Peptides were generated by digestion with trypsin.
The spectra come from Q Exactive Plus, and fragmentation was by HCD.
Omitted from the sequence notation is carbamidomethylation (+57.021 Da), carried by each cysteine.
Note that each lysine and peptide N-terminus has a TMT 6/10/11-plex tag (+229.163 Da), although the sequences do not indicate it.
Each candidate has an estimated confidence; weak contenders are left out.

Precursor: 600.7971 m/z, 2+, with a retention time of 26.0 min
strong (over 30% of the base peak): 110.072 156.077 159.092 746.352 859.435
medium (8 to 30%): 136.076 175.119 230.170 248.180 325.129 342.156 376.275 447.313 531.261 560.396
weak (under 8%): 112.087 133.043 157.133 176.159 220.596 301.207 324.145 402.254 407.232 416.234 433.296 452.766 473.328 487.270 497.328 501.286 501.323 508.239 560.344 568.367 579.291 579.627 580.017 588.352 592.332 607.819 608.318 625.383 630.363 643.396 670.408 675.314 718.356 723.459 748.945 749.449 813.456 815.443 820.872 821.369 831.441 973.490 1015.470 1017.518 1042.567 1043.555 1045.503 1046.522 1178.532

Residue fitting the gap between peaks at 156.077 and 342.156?
With a residue mass of 186.079, tryptophan (W) matches the gap of 186.079.

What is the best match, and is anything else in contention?
- ADDSGALWH, probability 0.99

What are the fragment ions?
110.072  immonium H
156.077  y1
159.092  immonium W
230.170  intact tag
301.207  b1
324.145  y2-H2O
342.156  y2
416.234  b2
531.261  b3
675.314  b5
718.356  a6
746.352  b6
831.441  a7
859.435  b7